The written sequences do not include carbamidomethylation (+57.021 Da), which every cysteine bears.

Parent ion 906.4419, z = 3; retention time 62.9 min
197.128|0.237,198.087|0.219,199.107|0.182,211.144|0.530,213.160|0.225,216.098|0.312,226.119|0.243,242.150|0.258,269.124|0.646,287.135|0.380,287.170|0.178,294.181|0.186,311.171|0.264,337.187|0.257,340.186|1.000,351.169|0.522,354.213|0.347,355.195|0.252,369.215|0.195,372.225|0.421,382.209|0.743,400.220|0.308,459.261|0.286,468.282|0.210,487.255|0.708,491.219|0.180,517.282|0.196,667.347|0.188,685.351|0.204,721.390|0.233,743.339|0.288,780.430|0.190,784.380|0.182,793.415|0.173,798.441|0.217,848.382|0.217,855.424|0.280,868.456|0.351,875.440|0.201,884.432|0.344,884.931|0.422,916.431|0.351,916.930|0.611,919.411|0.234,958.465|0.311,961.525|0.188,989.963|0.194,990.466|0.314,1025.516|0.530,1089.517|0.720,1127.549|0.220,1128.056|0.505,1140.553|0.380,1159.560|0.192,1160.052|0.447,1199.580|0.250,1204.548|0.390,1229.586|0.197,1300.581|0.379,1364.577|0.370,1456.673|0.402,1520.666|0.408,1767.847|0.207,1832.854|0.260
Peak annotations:
351.169 y3
848.382 y7
919.411 y8
1089.517 y10
1204.548 y11
1364.577 y12
1520.666 y14
916.431 y17++
989.963 y18++
1159.560 y21++
242.150 b3
400.220 b5
287.170 y3-CH4SO
784.380 y7-CH4SO
1025.516 y10-CH4SO
1140.553 y11-CH4SO
1300.581 y12-CH4SO
1456.673 y14-CH4SO
1767.847 y17-CH4SO
884.432 y17-CH4SO++
1127.549 y21-CH4SO++
1229.586 y23-H2O++
382.209 b5-H2O
721.390 b8-H2O
868.456 b9-H2O
372.225 a5
198.087 internal-GGT-H2O
216.098 internal-GGT
287.135 internal-AGGT
340.186 internal-PLE
369.215 internal-GTPL
459.261 internal-FPTI
468.282 internal-PTIGV
487.255 internal-PLEF
884.931 y17-CH4SO++ M+1
916.930 y17++ M+1
990.466 y18++ M+1
1128.056 y21-CH4SO++ M+1
1160.052 y21++ M+1
Best match: LAGGTPLEFPTIGVCDGLAM[+15.9949]NHVGM[+15.9949]K, 0.90
Molecular formula: C117H189N31O37S3; Precursor mass error: +0.6 ppm; Precursor neutral mass: 2716.304 Da; Order taken from the database: L1-G3, G4-T5, P6-E8, P10-I12, G13-V14, G17-L18, M20-V23, G24-K26

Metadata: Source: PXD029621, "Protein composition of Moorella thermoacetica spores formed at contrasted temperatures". The sample under study is from Moorella thermoacetica ATCC 39073. Recorded for this sample: strain: ATCC 39073; material: spores; treatment: sporulation at 55 °C; medium: meat liver agar; extract: total spore protein extract. Digest: trypsin. The peptide ions were fragmented by HCD; the mass spectrometer was Exactive Plus.